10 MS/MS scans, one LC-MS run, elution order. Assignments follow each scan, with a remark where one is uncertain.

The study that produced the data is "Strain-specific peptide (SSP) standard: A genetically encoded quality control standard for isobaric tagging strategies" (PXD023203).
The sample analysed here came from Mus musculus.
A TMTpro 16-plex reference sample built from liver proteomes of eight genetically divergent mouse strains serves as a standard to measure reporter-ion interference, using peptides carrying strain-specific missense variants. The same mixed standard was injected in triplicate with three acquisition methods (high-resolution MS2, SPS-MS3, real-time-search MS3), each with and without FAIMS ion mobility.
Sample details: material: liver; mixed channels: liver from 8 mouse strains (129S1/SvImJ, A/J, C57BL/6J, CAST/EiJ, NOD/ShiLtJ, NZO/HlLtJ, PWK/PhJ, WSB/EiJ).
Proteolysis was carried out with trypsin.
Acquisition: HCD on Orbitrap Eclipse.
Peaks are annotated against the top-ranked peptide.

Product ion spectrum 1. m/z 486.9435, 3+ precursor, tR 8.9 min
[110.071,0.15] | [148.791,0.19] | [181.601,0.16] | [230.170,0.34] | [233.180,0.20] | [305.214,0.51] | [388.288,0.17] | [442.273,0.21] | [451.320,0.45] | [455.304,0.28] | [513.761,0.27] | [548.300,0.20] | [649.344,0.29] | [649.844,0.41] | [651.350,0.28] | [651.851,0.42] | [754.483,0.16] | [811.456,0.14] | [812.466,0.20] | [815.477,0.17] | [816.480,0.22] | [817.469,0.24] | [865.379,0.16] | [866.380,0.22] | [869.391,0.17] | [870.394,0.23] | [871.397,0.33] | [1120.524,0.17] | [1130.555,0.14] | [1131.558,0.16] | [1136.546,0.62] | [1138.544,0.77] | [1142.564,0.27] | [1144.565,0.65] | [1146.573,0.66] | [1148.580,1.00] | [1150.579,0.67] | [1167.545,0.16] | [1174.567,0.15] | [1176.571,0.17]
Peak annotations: nothing assigned
Peptide matches: no reliable match

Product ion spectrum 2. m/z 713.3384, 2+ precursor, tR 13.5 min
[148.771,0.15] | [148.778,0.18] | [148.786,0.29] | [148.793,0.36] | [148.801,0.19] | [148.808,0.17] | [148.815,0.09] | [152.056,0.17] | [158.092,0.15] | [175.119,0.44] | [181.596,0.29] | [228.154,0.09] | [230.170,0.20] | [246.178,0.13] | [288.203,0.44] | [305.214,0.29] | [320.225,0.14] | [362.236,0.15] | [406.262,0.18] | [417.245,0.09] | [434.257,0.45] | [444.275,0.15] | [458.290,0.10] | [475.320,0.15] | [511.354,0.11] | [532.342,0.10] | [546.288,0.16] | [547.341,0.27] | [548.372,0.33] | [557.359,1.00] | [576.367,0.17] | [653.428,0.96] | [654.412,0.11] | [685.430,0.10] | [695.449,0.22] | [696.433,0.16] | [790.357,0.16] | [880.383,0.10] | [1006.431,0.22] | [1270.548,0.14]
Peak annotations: 175.12 y1+ +R, 288.20 y2+ +I, 417.25 y3+ +E, 546.29 y4+ +E, 790.36 y6+ +S[+27.9949]E, 1006.43 y8+ +TD, 880.38 b5+, 158.09 y1-NH3+, 305.21 whole tag
Peptide matches:
1) [+304.2071]-DTDS[+27.9949]EEEIR - probable, 85%
2) another sequence or form - outside chance, 15%

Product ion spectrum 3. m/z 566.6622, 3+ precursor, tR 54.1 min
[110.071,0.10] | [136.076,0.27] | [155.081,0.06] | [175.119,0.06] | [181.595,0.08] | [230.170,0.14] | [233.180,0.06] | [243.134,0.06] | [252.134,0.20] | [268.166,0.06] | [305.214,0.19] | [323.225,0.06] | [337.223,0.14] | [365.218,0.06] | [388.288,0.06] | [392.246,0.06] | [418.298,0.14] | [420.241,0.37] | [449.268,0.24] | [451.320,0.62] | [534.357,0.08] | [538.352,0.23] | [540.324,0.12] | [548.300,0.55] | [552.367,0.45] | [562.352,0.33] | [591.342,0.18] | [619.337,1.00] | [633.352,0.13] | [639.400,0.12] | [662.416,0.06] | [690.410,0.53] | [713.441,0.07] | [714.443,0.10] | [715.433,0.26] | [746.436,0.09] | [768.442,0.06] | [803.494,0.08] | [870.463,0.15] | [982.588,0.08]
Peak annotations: 451.32 y1+ +K[+304.2071], 552.37 y2+ +T, 715.43 y3+ +Y, 982.59 y6+ +PGL, 540.32 y7++ +P, 420.24 b1+ +[+304.2071]-N[+0.9840], 548.30 b2+ +Q, 619.34 b3+ +A, 870.46 b6+ +PPG, 534.36 y2-H2O+, 392.25 a1+, 591.34 a3+, 155.08 internal PG, 252.13 internal PPG, 268.17 internal PGL, 365.22 internal PPGL, 136.08 immonium Y, 305.21 whole tag
Peptide matches:
1) [+304.2071]-N[+0.9840]QAPPGLYTK[+304.2071] - secure, 98%

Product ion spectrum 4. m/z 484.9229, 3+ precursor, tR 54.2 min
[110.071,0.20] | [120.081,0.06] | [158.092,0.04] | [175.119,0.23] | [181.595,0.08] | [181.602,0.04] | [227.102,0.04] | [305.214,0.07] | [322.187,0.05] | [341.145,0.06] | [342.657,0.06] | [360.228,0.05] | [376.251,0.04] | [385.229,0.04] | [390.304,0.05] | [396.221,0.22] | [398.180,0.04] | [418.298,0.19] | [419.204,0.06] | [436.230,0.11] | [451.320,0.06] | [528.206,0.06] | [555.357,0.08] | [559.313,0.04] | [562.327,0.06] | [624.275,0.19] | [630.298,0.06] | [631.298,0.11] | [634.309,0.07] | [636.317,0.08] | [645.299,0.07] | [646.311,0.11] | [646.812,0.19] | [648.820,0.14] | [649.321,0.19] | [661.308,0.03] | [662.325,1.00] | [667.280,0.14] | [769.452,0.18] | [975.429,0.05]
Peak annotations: 175.12 y1+ +R, 322.19 y2+ +F, 436.23 y3+ +N, 342.66 y5++ +PE[+21.9819], 418.30 b1+ +[+304.2071]-L, 555.36 b2+ +H, 769.45 b4+ +VD, 385.23 b4++, 158.09 y1-NH3+, 419.20 y3-NH3+, 667.28 y5-NH3+, 390.30 a1+, 110.07 immonium H, 120.08 immonium F, 305.21 whole tag
Peptide matches:
1) [+304.2071]-LHVDPENFR and a sodium ion in place of a proton (+21.982 Da), position not fixed by the fragments - probable, 90%

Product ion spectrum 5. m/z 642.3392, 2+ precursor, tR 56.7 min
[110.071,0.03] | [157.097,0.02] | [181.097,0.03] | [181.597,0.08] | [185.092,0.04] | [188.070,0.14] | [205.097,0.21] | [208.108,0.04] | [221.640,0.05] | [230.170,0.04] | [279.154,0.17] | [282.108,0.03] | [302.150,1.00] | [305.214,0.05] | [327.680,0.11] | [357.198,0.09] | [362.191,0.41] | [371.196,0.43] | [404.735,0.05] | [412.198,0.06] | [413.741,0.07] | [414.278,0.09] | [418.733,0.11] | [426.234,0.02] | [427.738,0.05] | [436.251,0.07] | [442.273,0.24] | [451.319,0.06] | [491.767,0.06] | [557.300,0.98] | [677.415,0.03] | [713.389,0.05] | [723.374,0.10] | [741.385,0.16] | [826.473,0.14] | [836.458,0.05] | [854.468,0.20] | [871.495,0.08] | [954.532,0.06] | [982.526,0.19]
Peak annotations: 205.10 y1+ +W, 302.15 y2+ +P, 442.27 b1+ +[+304.2071]-H, 557.30 b2+ +D, 741.39 b4+ +PS, 371.20 b4++, 854.47 b5+ +L, 427.74 b5++, 982.53 b6+ +Q, 491.77 b6++, 412.20 y3-H2O+, 723.37 b4-H2O+, 362.19 b4-H2O++, 836.46 b5-H2O+, 418.73 b5-H2O++, 414.28 a1+, 713.39 a4+, 826.47 a5+, 954.53 a6+, 157.10 internal PS-CO, 185.09 internal PS, 426.23 internal PSLQ, 110.07 immonium H, 305.21 whole tag
Peptide matches:
1) [+304.2071]-HDPSLQPW - secure, 99%

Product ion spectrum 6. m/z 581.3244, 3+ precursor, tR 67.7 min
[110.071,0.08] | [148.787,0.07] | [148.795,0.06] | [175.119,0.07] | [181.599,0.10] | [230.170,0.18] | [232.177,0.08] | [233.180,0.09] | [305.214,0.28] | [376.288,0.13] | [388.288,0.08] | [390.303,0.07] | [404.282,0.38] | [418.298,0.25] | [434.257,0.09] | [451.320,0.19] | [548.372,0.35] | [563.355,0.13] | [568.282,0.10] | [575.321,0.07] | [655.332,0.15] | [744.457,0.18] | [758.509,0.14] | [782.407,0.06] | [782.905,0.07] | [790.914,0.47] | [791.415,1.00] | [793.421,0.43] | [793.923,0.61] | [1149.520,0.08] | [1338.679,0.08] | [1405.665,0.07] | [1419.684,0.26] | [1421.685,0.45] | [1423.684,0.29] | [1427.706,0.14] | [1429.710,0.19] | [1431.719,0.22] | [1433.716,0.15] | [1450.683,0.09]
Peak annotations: nothing assigned
Peptide matches: none found

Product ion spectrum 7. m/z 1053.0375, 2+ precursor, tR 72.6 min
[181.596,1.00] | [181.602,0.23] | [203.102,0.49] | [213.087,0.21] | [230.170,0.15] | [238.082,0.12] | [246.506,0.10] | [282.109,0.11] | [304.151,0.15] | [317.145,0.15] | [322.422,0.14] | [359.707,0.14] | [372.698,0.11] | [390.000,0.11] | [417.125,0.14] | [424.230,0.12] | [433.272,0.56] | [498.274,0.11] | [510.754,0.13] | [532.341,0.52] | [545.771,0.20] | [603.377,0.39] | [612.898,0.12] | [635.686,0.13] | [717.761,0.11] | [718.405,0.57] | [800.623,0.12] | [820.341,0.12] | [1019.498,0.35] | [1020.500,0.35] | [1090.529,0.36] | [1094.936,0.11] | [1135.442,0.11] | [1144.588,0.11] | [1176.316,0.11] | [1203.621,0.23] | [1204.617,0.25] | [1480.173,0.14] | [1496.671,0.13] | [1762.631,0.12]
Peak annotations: 203.10 y2+ +PS, 304.15 y3+ +T, 433.27 b1+ +[+304.2071]-Q, 532.34 b2+ +V, 603.38 b3+ +A, 718.41 b4+ +D, 1019.50 b7+ +EGD, 1090.53 b8+ +A, 1203.62 b9+ +L, 317.15 internal SQT, 417.13 internal DEGD, 1020.50 b7+ 13C, 1204.62 b9+ 13C
Peptide matches:
1) [+304.2071]-QVADEGDALVAGGVSQTPS - secure, 99%

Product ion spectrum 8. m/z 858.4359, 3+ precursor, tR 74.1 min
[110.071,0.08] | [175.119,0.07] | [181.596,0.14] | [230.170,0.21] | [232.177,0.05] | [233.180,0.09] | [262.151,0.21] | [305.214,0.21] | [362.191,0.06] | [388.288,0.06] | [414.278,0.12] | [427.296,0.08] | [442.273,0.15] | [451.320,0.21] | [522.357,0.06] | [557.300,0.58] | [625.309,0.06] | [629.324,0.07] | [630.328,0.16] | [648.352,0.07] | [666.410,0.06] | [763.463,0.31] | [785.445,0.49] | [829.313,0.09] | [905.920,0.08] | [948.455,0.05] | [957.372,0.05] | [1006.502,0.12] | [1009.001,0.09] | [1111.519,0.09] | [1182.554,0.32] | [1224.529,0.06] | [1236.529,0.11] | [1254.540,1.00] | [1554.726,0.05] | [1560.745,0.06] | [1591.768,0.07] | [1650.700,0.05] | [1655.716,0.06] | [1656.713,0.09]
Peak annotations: 451.32 y1+ +K[+304.2071], 522.36 y2+ +A, 666.41 y4+ +GS, 763.46 y5+ +P, 1591.77 y12+, 1009.00 y16++, 442.27 b1+ +[+304.2071]-H, 557.30 b2+ +D, 905.92 b13++, 362.19 b4-H2O++, 414.28 a1+, 110.07 immonium H, 305.21 whole tag
Peptide matches:
1) [+304.2071]-HDPSLQPWSASYDPGSAK[+304.2071] plus a sodium ion in place of a proton (+21.982 Da), site not determined - uncertain, 40%
2) another sequence or form - uncertain, 60%

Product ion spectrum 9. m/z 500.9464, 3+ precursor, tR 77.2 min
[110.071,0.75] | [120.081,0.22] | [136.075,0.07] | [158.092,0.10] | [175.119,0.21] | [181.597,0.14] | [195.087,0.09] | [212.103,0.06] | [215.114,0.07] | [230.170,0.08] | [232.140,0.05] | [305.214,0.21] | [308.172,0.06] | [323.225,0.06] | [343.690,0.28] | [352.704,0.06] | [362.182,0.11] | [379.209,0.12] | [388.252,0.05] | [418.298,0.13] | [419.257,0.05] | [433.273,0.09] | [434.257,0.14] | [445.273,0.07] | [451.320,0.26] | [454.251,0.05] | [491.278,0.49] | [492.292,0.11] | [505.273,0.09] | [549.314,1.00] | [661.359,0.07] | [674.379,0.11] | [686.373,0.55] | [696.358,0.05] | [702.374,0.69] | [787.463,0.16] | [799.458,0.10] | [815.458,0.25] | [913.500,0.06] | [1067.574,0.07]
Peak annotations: 175.12 y1+ +R, 232.14 y2+ +G, 379.21 y3+ +F, 492.29 y4+ +L, 549.31 y5+ +G, 686.37 y6+ +H, 343.69 y6++, 799.46 y7+ +L, 913.50 y8+ +N, 1067.57 y10+ +GP, 434.26 b1+ +[+304.2071]-T[+27.9949], 491.28 b2+ +G, 702.37 b4+ +PN, 815.46 b5+ +L, 505.27 b7++ +HG, 158.09 y1-NH3+, 215.11 y2-NH3+, 362.18 y3-NH3+, 181.60 y3-NH3++, 674.38 a4+, 787.46 a5+, 195.09 internal HG, 212.10 internal PN, 308.17 internal LHG, 110.07 immonium H, 120.08 immonium F, 305.21 whole tag
Peptide matches:
1) [+304.2071]-T[+27.9949]GPNLHGLFGR - probable, 90%

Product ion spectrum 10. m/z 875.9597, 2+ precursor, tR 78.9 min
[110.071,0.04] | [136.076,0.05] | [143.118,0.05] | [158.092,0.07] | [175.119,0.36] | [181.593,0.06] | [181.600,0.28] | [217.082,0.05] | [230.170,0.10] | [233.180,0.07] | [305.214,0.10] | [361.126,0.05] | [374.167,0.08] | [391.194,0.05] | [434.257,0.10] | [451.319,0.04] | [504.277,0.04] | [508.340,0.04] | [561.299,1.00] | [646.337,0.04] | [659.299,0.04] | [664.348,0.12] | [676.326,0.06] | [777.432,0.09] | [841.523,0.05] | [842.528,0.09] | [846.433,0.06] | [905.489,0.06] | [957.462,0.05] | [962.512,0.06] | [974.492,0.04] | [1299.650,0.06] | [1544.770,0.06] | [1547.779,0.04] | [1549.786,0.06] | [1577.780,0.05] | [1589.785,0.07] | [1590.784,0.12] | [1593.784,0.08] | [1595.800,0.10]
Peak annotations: 175.12 y1+ +R, 391.19 y3+ +SE, 504.28 y4+ +L, 561.30 y5+ +G, 676.33 y6+ +D, 846.43 y8+ +GL, 974.49 y9+ +Q, 434.26 b1+ +[+304.2071]-E, 664.35 b3+ +T[+27.9949]T, 777.43 b4+ +I, 905.49 b5+ +Q, 962.51 b6+ +G, 158.09 y1-NH3+, 374.17 y3-NH3+, 659.30 y6-NH3+, 957.46 y9-NH3+, 1299.65 y12-H2O+, 646.34 b3-H2O+, 217.08 internal SE, 305.21 whole tag
Peptide matches:
1) [+304.2071]-ET[+27.9949]TIQGLDGLSER - uncertain, 45%
2) [+304.2071]-ETT[+27.9949]IQGLDGLSER - uncertain, 45%
Positional isomers that this scan does not fully resolve.